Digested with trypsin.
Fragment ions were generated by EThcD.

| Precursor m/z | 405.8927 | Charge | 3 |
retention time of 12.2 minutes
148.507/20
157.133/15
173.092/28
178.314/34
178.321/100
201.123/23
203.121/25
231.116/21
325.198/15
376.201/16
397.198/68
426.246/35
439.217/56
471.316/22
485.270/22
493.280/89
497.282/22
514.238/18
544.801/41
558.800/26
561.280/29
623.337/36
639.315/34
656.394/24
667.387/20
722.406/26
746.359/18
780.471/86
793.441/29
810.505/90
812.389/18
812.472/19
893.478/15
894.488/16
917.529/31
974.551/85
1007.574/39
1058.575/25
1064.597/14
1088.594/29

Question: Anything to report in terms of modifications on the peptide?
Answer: The answer is no.

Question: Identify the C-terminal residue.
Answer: R, that is, arginine.

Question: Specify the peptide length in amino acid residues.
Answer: Residues: 11.

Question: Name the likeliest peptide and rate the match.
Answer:
#1 VMQANQGALKR	0.99

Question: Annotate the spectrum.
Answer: 493.280 y9^2, 558.800 y10^2, 471.316 z4, 656.394 z6, 485.270 z9^2, 231.116 b2, 376.201 c3, 561.280 c5, 746.359 c7, 1058.575 c10, 203.121 a2